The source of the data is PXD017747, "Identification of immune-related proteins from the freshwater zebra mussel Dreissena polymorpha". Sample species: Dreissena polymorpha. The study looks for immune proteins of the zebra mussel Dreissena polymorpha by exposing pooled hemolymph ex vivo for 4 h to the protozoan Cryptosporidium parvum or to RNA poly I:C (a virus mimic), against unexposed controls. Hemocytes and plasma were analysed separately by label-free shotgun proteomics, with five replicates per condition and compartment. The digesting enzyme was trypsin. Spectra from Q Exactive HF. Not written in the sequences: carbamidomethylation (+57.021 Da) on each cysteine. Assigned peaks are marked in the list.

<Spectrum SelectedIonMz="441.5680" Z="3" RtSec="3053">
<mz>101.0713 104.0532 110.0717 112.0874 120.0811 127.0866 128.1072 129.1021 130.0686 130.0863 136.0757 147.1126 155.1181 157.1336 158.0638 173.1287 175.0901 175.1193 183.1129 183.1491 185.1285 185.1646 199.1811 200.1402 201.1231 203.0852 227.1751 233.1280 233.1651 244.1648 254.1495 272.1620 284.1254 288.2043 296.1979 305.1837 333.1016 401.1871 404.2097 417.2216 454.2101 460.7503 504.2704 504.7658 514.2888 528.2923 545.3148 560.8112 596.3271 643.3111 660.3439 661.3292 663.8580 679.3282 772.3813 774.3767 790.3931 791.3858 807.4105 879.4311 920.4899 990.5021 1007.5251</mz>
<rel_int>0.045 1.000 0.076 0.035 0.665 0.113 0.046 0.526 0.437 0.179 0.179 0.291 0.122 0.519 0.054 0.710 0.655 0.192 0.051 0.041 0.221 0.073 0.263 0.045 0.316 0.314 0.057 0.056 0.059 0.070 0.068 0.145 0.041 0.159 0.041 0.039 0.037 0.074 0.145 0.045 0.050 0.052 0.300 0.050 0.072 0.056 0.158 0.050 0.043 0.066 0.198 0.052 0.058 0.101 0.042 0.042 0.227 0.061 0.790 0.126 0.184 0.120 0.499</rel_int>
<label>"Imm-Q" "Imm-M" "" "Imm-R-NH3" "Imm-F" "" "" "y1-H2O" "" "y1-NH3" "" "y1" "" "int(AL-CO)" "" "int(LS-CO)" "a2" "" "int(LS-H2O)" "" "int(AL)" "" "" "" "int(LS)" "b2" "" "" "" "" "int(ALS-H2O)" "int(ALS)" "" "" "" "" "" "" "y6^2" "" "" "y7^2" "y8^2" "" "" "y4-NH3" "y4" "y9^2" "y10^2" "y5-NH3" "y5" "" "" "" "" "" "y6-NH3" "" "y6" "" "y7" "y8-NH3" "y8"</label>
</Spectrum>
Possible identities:
* MALSIFDRNQK	99%
Theoretical neutral mass: 1321.6813 Da; Precursor mass error: +0.7 ppm; Matched intensity: 74%; Bonds covered: 8 of 10; Source protein: lysoplasmalogenase (DPMN_094570, A0A9D4R226); Protein positions: 6-16; Precursor neutral mass: 1321.682 Da; Order not fixed by the main ion series: R8-Q10